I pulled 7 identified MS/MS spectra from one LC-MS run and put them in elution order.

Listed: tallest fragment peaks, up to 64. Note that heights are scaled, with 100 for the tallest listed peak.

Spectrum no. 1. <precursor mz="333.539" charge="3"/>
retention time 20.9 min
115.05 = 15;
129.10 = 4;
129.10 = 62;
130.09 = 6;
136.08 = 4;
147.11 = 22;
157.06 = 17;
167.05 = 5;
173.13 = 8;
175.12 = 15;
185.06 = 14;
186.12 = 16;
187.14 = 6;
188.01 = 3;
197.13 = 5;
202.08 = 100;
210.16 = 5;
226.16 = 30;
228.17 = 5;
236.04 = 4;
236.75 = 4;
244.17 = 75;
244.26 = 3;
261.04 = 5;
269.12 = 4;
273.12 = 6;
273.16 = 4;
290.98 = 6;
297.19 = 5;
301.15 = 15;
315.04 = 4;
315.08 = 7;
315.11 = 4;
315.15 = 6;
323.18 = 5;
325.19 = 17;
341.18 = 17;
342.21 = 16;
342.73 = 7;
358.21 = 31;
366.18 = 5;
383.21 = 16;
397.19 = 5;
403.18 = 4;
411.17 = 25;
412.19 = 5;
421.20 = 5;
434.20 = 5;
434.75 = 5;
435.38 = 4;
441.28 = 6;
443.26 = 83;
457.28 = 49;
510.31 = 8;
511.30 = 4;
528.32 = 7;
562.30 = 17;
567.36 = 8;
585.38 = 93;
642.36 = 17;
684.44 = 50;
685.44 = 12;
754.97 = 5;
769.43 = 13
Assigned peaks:
m/z 147.11: y1+
m/z 244.17: y2+
m/z 358.21: y3+
m/z 457.28: y4+
m/z 585.38: y5+
m/z 684.44: y6+
m/z 342.73: y6++
m/z 443.26: y8++
m/z 129.10: y1-H2O+
m/z 130.09: y1-NH3+
m/z 226.16: y2-H2O+
m/z 341.18: y3-NH3+
m/z 434.75: y8-NH3++
m/z 173.13: a2+
m/z 202.08: SN internal
m/z 228.17: VK internal
m/z 301.15: SNV internal
m/z 342.21: NVK internal
Top candidate: ISNVKVNPK
Match confidence: 99%

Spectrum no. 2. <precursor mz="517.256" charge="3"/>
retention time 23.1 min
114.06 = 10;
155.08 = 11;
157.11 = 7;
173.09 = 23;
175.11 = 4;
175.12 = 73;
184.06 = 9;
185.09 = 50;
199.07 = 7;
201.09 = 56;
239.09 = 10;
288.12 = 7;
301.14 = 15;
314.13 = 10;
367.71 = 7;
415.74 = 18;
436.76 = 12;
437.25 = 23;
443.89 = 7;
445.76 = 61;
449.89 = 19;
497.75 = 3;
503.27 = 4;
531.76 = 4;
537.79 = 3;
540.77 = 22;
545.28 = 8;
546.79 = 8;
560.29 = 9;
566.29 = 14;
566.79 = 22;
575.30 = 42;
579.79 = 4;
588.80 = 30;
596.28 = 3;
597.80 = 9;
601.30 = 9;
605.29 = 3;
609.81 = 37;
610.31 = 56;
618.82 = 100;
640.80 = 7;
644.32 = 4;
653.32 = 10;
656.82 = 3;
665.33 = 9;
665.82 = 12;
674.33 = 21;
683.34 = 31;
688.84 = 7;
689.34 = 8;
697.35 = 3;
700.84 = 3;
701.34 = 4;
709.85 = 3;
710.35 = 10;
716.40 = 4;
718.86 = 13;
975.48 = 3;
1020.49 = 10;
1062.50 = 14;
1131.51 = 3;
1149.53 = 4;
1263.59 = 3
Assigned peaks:
m/z 175.12: y1+
m/z 445.76: y6++
m/z 503.27: y7++
m/z 546.79: y8++
m/z 575.30: y9++
m/z 618.82: y10++
m/z 683.34: y11++
m/z 718.86: y12++
m/z 114.06: b1+
m/z 185.09: b2+
m/z 314.13: b3+
m/z 157.11: y1-H2O+
m/z 437.25: y6-NH3++
m/z 537.79: y8-H2O++
m/z 566.29: y9-H2O++
m/z 566.79: y9-NH3++
m/z 609.81: y10-H2O++
m/z 610.31: y10-NH3++
m/z 674.33: y11-H2O++
m/z 709.85: y12-H2O++
m/z 710.35: y12-NH3++
m/z 173.09: AE-CO internal
m/z 201.09: AE internal
m/z 288.12: AES internal
m/z 560.29: FQQR internal
Top candidate: (+42.01)-AAESGSDFQQRRR
Match confidence: 99%

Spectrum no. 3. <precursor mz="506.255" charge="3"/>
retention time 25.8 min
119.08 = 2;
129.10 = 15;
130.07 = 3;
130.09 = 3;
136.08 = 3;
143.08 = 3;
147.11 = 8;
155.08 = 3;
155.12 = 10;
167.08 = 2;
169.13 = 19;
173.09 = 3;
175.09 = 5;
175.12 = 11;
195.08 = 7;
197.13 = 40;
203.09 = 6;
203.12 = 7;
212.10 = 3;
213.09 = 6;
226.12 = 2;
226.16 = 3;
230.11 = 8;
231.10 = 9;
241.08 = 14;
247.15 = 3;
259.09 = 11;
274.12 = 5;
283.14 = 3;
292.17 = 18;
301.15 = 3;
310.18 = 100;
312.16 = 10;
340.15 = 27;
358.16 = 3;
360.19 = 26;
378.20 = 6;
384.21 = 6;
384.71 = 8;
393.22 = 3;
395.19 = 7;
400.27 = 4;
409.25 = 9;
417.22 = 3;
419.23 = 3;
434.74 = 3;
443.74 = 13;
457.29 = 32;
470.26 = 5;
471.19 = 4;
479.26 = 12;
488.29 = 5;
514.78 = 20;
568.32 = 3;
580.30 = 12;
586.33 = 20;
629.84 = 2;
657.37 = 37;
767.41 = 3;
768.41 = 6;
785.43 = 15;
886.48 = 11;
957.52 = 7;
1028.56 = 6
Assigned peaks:
m/z 175.12: y1+
m/z 400.27: y3+
m/z 457.29: y4+
m/z 586.33: y5+
m/z 657.37: y6+
m/z 785.43: y7+
m/z 393.22: y7++
m/z 886.48: y8+
m/z 443.74: y8++
m/z 957.52: y9+
m/z 479.26: y9++
m/z 1028.56: y10+
m/z 514.78: y10++
m/z 580.30: y11++
m/z 629.84: y12++
m/z 259.09: b2+
m/z 358.16: b3+
m/z 568.32: y5-H2O+
m/z 767.41: y7-H2O+
m/z 768.41: y7-NH3+
m/z 384.21: y7-H2O++
m/z 384.71: y7-NH3++
m/z 434.74: y8-H2O++
m/z 470.26: y9-H2O++
m/z 241.08: b2-H2O+
m/z 340.15: b3-H2O+
m/z 471.19: b4-H2O+
m/z 231.10: a2+
m/z 143.08: AA internal
m/z 155.08: GP internal
m/z 173.09: AT internal
m/z 175.09: MA-CO internal
m/z 203.09: MA internal
m/z 212.10: TQ-H2O internal
m/z 226.16: PK internal
m/z 230.11: TQ internal
m/z 274.12: MAA internal
m/z 283.14: ATQ-H2O internal
m/z 301.15: ATQ internal
Top candidate: EEVMAATQAEGPKR
Match confidence: 99%

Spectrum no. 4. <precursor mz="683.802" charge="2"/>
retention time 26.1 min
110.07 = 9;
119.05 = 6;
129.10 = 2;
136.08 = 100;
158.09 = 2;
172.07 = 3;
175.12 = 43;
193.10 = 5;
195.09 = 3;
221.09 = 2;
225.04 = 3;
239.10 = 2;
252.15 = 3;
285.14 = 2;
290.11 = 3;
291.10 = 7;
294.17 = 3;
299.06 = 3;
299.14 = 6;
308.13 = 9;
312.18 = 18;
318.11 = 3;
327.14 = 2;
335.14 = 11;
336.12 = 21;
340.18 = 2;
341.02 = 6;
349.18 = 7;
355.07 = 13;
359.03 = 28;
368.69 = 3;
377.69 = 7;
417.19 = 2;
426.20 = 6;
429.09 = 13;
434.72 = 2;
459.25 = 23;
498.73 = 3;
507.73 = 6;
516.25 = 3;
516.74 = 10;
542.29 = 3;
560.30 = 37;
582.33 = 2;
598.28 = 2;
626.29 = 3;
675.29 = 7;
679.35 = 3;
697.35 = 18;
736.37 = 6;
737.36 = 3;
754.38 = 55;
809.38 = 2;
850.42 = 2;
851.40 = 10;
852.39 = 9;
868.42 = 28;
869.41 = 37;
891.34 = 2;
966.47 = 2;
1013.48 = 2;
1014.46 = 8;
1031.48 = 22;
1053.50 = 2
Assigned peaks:
m/z 175.12: y1+
m/z 312.18: y2+
m/z 459.25: y3+
m/z 560.30: y4+
m/z 697.35: y5+
m/z 349.18: y5++
m/z 754.38: y6+
m/z 377.69: y6++
m/z 868.42: y7+
m/z 434.72: y7++
m/z 1031.48: y8+
m/z 516.25: y8++
m/z 626.29: y10++
m/z 336.12: b3+
m/z 158.09: y1-NH3+
m/z 294.17: y2-H2O+
m/z 542.29: y4-H2O+
m/z 679.35: y5-H2O+
m/z 340.18: y5-H2O++
m/z 736.37: y6-H2O+
m/z 737.36: y6-NH3+
m/z 368.69: y6-H2O++
m/z 851.40: y7-NH3+
m/z 426.20: y7-NH3++
m/z 1013.48: y8-H2O+
m/z 1014.46: y8-NH3+
m/z 507.73: y8-NH3++
m/z 318.11: b3-H2O+
m/z 308.13: a3+
m/z 675.29: parent-NH3++
m/z 172.07: NG internal
m/z 195.09: GH internal
m/z 285.14: FH internal
m/z 299.14: YY-CO internal
m/z 327.14: YY internal
m/z 335.14: YNG internal
m/z 110.07: imm. H
m/z 136.08: imm. Y
Top candidate: N(+0.98)GYYNGHTFHR
Match confidence: 99%

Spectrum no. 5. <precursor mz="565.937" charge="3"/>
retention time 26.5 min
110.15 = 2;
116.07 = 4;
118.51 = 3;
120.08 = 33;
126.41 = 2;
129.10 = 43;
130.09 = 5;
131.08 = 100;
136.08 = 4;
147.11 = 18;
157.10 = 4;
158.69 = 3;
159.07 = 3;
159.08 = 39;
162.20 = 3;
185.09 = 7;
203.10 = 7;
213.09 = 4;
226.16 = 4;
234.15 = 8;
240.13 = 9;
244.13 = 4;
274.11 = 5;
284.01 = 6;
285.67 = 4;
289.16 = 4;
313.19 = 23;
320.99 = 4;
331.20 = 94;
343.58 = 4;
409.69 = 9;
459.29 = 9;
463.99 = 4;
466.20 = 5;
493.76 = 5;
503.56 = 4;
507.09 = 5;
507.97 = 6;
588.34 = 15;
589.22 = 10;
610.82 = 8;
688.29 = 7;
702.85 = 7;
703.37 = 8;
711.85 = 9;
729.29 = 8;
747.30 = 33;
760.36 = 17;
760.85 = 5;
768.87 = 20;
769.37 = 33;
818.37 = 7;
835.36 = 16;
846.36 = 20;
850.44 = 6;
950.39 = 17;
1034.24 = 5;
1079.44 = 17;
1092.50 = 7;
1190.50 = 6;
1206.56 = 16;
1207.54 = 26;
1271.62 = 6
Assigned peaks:
m/z 147.11: y1+
m/z 234.15: y2+
m/z 331.20: y3+
m/z 459.29: y4+
m/z 588.34: y5+
m/z 703.37: y6+
m/z 850.44: y7+
m/z 610.82: y10++
m/z 711.85: y12++
m/z 769.37: y13++
m/z 159.08: b2+
m/z 274.11: b3+
m/z 747.30: b7+
m/z 846.36: b8+
m/z 129.10: y1-H2O+
m/z 130.09: y1-NH3+
m/z 313.19: y3-H2O+
m/z 157.10: y3-H2O++
m/z 285.67: y5-H2O++
m/z 702.85: y12-H2O++
m/z 760.36: y13-H2O++
m/z 760.85: y13-NH3++
m/z 729.29: b7-H2O+
m/z 131.08: a2+
m/z 818.37: a8+
m/z 185.09: PS internal
m/z 226.16: KP internal
m/z 120.08: imm. F
Top candidate: SADSDRDVFN(+0.98)EKPSK
Match confidence: 99%

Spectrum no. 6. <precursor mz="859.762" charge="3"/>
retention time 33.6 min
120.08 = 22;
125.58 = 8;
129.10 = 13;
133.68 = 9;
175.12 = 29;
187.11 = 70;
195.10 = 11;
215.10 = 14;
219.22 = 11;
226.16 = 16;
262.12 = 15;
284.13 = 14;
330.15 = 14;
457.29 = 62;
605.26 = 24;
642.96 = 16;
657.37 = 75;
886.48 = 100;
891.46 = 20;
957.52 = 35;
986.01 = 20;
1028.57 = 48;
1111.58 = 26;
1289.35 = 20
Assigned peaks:
m/z 175.12: y1+
m/z 457.29: y4+
m/z 657.37: y6+
m/z 886.48: y8+
m/z 957.52: y9+
m/z 215.10: b2+
m/z 605.26: b5+
m/z 1111.58: y11-CH4SO+
m/z 187.11: a2+
m/z 226.16: KP internal
m/z 262.12: FN internal
m/z 120.08: imm. F
Top candidate: DVFNEKPSKEEVM(+15.99)AATQAEGPKR
Match confidence: 90%

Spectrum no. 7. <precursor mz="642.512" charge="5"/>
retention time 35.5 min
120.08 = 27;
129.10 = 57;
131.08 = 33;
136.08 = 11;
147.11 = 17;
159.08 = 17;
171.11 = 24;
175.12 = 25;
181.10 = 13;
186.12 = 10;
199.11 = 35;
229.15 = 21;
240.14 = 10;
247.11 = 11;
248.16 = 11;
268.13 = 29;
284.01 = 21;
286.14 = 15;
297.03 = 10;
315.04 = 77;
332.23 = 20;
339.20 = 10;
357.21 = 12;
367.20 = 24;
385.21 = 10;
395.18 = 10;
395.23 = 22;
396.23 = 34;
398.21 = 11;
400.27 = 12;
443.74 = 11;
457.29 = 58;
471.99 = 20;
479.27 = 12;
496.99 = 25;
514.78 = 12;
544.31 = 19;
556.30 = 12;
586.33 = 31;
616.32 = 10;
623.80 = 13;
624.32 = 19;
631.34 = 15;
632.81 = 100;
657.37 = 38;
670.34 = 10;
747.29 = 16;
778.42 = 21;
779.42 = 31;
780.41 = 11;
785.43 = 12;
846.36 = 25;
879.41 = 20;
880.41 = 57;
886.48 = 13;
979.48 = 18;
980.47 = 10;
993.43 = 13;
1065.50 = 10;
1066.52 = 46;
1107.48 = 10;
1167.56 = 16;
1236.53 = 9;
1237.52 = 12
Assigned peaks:
m/z 175.12: y1+
m/z 400.27: y3+
m/z 457.29: y4+
m/z 229.15: y4++
m/z 586.33: y5+
m/z 657.37: y6+
m/z 785.43: y7+
m/z 886.48: y8+
m/z 443.74: y8++
m/z 479.27: y9++
m/z 514.78: y10++
m/z 159.08: b2+
m/z 747.29: b7+
m/z 846.36: b8+
m/z 993.43: b9+
m/z 1107.48: b10+
m/z 1236.53: b11+
m/z 131.08: a2+
m/z 670.34: PSKEEV internal
m/z 120.08: imm. F
m/z 1237.52: b11+ M+1
Top candidate: SADSDRDVFNEKPSKEEVM(+15.99)AATQAEGPKR
Match confidence: 99%

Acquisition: The sample originates from Homo sapiens. Digestion was done with trypsin. Fragmentation was carried out by HCD.